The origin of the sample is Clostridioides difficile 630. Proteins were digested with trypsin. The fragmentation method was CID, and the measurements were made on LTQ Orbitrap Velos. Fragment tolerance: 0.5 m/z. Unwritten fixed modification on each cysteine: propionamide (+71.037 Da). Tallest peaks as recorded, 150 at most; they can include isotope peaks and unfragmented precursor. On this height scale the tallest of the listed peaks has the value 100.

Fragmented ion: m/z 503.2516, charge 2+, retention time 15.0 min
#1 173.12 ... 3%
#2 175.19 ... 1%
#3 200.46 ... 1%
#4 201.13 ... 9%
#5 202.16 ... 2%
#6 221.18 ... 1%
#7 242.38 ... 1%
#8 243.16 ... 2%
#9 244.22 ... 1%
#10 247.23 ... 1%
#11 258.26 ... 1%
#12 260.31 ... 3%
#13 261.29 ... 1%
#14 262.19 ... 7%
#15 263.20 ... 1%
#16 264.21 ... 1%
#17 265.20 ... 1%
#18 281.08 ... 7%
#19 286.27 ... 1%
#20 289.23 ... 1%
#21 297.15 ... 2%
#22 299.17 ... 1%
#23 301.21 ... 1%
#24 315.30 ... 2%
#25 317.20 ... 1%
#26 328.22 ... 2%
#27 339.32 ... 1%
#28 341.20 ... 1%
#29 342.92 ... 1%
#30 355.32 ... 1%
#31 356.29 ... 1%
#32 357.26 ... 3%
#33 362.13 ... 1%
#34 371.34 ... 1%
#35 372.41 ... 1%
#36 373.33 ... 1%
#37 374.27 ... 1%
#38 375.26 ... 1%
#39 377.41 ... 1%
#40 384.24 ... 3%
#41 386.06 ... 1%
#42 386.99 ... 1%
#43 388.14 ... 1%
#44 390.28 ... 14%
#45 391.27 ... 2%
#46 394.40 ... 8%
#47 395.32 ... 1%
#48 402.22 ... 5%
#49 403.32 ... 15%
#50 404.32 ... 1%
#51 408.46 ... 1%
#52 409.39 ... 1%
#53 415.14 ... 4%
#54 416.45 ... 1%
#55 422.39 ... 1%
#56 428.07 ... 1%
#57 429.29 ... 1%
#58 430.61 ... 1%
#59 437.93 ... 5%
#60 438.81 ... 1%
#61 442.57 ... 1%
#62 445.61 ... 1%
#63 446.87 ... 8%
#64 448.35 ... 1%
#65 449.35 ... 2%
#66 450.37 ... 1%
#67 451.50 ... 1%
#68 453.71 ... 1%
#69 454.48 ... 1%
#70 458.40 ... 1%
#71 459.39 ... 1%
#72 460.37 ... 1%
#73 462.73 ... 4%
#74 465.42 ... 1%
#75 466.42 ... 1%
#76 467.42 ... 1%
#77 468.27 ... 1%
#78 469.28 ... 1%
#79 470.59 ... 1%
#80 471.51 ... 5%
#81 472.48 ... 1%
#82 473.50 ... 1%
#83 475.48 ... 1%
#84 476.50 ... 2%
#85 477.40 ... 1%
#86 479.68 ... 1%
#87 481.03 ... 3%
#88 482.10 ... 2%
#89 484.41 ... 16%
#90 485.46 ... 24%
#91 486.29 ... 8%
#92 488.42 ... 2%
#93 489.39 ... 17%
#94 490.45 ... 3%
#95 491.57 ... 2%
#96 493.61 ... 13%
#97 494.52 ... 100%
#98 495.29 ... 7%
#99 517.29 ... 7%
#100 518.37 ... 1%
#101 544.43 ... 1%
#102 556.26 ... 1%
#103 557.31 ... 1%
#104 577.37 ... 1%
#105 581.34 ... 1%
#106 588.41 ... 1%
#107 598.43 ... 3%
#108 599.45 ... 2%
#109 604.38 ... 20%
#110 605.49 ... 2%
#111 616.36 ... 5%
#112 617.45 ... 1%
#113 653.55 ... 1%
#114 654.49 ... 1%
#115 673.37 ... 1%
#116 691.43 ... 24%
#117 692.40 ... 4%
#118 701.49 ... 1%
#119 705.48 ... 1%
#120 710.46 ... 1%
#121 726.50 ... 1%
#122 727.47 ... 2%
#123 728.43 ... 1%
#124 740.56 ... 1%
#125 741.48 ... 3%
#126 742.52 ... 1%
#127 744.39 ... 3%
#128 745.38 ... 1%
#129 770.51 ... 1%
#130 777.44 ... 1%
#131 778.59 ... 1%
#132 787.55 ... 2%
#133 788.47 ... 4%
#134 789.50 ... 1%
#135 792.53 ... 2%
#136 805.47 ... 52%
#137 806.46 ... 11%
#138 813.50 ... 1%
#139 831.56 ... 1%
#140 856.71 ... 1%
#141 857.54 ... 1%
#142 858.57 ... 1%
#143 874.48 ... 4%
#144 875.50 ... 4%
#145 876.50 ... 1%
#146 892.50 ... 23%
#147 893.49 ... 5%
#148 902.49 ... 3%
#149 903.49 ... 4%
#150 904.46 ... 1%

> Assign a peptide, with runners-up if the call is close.
ISNSDVQSR - 99%

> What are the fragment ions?
494.52 parent-H2O^2, 805.47 y7, 691.43 y6, 892.50 y8, 604.38 y5, 489.39 y4, 403.32 y7^2, 390.28 y3, 806.46 y7+i, 201.13 b2, 394.40 y7-H2O^2, 446.87 y8^2, 517.29 b5, 262.19 y2, 402.22 b4, 616.36 b6, 893.49 y8+i, 692.40 y6+i, 874.48 y8-H2O, 788.47 y7-NH3, 490.45 y4+i, 173.12 a2, 744.39 b7, 598.43 b6-H2O, 384.24 b4-H2O, 605.49 y5+i, 727.47 b7-NH3, 391.27 y3+i, 745.38 b7+i, 518.37 b5+i, 617.45 b6+i, 789.50 y7-NH3+i, 728.43 b7-NH3+i

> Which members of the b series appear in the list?
b2, b4, b5, b6 and b7.